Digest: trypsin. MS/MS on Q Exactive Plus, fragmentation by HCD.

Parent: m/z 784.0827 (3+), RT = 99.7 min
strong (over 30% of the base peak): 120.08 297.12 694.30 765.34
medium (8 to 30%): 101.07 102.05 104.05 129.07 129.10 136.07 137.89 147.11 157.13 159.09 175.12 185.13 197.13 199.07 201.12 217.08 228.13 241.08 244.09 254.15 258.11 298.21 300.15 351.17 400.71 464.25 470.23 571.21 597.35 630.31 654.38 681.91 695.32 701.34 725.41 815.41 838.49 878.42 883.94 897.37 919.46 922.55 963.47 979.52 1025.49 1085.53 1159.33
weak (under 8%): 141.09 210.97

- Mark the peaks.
  101.07 -> imm. Q | 102.05 -> imm. E | 104.05 -> imm. M | 120.08 -> imm. F | 129.10 -> y1-H2O | 147.11 -> y1 | 157.13 -> a2 | 185.13 -> b2 | 199.07 -> int(SE-H2O) | 217.08 -> int(SE) | 244.09 -> int(QD) | 298.21 -> b3 | 300.15 -> int(DIA) | 351.17 -> y3 | 464.25 -> y4 | 630.31 -> y6-CH4SO | 654.38 -> b6 | 694.30 -> y6 | 725.41 -> b7 | 765.34 -> y7 | 838.49 -> b8 | 878.42 -> y8 | 1025.49 -> y9

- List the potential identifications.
  ALLQDIAILTGSEFLAN(+0.98)DLGM(+15.99)K
Confidence: strong, 85%

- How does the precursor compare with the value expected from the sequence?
  The computed m/z is 784.0785; the error is therefore +5.3 ppm.

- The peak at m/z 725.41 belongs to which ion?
  m/z 725.41, ion b7, the first 7 residues (ALLQDIA), charge 1+.